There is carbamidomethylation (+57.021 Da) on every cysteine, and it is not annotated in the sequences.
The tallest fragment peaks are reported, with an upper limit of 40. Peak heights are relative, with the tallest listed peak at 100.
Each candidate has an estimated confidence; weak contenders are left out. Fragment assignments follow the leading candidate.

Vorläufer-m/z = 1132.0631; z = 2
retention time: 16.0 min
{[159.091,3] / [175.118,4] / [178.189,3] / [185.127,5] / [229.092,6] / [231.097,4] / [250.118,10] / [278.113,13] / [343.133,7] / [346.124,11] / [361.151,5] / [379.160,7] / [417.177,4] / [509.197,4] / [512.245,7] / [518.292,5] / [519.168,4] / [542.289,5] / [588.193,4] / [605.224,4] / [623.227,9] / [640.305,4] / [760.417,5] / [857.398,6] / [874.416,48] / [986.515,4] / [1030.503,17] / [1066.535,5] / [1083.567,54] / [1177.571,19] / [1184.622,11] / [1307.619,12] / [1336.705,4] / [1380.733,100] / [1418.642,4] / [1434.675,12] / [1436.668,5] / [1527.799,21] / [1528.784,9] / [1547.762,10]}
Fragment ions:
m/z 175.118: y1
m/z 518.292: y4
m/z 760.417: y6
m/z 986.515: y8
m/z 1083.567: y9
m/z 542.289: y9++
m/z 1184.622: y10
m/z 1380.733: y12
m/z 1527.799: y13
m/z 278.113: b2
m/z 379.160: b3
m/z 623.227: b5
m/z 1066.535: y9-NH3
m/z 361.151: b3-H2O
m/z 605.224: b5-H2O
m/z 250.118: a2
m/z 231.097: internal TE
m/z 346.124: internal TED
Proposed peptide: NYTEDIFPVTPPELEETIR
Assignment confidence: secure
Modifications: none; Elemental formula: C102H155N23O35; Precursor error: +2.7 ppm; Matched intensity: 58%; Bonds covered: 11 of 18; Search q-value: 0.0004; Precursor neutral mass: 2262.112 Da; Order not fixed by the main ion series: N1-Y2, E4-D5, P8-V9, P12-E13, L14-E15, E16-I18

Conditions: Digested with trypsin. Run on Orbitrap Fusion Lumos.